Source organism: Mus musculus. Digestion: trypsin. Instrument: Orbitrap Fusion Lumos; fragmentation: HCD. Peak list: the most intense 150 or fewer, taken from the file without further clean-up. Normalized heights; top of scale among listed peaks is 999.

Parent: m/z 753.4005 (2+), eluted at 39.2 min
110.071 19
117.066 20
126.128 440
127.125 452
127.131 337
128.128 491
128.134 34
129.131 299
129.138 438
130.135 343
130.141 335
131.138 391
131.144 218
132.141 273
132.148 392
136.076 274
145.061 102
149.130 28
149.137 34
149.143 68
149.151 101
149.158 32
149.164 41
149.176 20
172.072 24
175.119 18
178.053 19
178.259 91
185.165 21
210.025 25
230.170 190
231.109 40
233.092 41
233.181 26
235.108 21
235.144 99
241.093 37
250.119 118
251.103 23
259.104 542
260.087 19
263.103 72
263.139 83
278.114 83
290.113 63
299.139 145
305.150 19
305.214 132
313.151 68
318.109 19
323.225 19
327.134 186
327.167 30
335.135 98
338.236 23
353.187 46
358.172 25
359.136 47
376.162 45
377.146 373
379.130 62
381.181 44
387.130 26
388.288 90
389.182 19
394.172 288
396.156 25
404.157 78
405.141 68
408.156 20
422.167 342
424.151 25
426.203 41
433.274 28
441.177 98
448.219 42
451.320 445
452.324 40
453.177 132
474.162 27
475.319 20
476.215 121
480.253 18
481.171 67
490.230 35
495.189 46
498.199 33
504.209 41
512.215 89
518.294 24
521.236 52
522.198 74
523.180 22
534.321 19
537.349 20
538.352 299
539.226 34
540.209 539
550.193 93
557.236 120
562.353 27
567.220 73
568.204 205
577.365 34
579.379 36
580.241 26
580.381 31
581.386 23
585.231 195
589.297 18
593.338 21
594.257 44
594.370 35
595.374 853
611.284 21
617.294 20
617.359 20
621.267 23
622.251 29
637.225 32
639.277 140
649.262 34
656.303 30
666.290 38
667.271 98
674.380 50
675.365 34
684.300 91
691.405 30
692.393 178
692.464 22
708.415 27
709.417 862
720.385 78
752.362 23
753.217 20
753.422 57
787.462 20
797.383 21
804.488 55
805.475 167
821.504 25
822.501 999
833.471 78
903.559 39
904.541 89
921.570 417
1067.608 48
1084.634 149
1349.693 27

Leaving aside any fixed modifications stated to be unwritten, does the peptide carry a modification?
Yes. Modification entry: a TMTpro tag on K11.

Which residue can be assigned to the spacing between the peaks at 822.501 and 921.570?
The difference is 99.069, which corresponds to valine (V), residue mass 99.068.

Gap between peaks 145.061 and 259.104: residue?
Subtraction gives 114.043, which matches the residue mass of asparagine (N) (114.043).

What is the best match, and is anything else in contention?
SGNYYVLNGSK(tmtpro)
Estimated probability: 0.99

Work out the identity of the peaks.
- a2, 117.066
- reporter, 126.128
- reporter, 127.125
- reporter, 127.131
- reporter, 128.128
- reporter, 128.134
- reporter, 129.131
- reporter, 129.138
- reporter, 130.135
- reporter, 130.141
- reporter, 131.138
- reporter, 131.144
- reporter, 132.141
- reporter, 132.148
- Y immonium, 136.076
- b2, 145.061
- internal GN, 172.072
- a3, 231.109
- internal YV-CO, 235.144
- b3-H2O, 241.093
- internal NY-CO, 250.119
- b3, 259.104
- internal YV, 263.139
- internal NY, 278.114
- internal YY-CO, 299.139
- intact tag, 305.214
- internal YY, 327.134
- internal GNY, 335.135
- a4, 394.172
- b4-H2O, 404.157
- b4-NH3, 405.141
- b4, 422.167
- internal YYV, 426.203
- internal NYY, 441.177
- y1, 451.320
- y1 isotope, 452.324
- internal GNYY, 498.199
- y2, 538.352
- a5, 557.236
- b5-H2O, 567.220
- b5-NH3, 568.204
- y3-H2O, 577.365
- b5, 585.231
- y3, 595.374
- a6, 656.303
- b6-H2O, 666.290
- b6-NH3, 667.271
- b6, 684.300
- y4-H2O, 691.405
- y4-NH3, 692.393
- y4, 709.417
- b7, 797.383
- y5-H2O, 804.488
- y5-NH3, 805.475
- y5, 822.501
- y6-H2O, 903.559
- y6-NH3, 904.541
- y6, 921.570
- y7-NH3, 1067.608
- y7, 1084.634

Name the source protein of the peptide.
Short/branched chain specific acyl-CoA dehydrogenase, mitochondrial (Acadsb, Q9DBL1), residues 195 to 205.

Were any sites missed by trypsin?
The peptide contains none.